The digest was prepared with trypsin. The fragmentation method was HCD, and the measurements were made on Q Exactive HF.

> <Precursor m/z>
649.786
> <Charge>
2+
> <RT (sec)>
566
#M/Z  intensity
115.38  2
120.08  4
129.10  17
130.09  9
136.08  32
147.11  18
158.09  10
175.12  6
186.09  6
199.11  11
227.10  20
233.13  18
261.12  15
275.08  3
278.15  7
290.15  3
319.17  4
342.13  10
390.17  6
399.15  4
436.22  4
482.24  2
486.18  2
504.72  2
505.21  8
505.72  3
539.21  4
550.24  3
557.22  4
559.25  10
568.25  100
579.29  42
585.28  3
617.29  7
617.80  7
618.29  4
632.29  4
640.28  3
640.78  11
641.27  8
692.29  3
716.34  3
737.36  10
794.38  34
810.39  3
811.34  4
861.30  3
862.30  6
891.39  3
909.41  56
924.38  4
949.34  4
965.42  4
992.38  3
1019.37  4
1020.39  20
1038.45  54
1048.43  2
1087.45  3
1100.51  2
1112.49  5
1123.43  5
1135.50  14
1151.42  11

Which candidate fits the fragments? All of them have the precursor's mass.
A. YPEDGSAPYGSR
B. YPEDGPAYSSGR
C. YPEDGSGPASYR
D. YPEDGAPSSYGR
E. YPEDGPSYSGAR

A. For the b and y ions, the match counts are 12 for A, 10 for B, 9 for C, 10 for D and 9 for E.

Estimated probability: 0.99
Peak assignments: y1 (175.12), y3 (319.17), y4 (482.24), y5 (579.29), y7 (737.36), y8 (794.38), y9 (909.41), y10 (1038.45), y11 (1135.50), y11++ (568.25), b2 (261.12), b3 (390.17), y1-NH3 (158.09), y9-H2O (891.39), y11-H2O++ (559.25), a2 (233.13), precursor-H2O++ (640.78), precursor-NH3++ (641.27), int(PE-CO) (199.11), int(PE) (227.10), int(PED) (342.13), int(PEDG) (399.15), int(PEDGS) (486.18), int(PEDGSA) (557.22), imm(Y) (136.08)